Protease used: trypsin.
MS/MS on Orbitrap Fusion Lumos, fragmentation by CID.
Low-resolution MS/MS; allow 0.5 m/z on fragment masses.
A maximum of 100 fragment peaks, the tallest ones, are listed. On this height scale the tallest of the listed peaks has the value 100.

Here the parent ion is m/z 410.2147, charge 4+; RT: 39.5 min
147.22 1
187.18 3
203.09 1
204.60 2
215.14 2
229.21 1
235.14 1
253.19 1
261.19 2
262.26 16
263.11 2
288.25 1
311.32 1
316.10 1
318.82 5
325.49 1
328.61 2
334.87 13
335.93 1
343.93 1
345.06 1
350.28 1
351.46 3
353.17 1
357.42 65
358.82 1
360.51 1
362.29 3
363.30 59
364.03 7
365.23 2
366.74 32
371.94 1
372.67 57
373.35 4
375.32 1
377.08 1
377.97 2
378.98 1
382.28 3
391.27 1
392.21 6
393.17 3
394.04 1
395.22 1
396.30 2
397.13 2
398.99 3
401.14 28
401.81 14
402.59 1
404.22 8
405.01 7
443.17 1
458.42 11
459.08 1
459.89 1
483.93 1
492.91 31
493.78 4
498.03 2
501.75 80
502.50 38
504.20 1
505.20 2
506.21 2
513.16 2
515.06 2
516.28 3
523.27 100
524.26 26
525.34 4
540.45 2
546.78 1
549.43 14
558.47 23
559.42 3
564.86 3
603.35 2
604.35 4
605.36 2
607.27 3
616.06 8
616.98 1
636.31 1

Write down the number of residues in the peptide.
14 residues.

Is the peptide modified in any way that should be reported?
No, none.

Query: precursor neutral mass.
Applying (m/z − 1.00728) × 4 yields 1636.830 Da.

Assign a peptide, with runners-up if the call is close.
KKDEISVDSLDFNK (confidence 99%)

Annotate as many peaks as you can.
b3 372.67
b4 501.75
b7²⁺ 401.14
b8²⁺ 458.42
b10²⁺ 558.47
b11²⁺ 616.06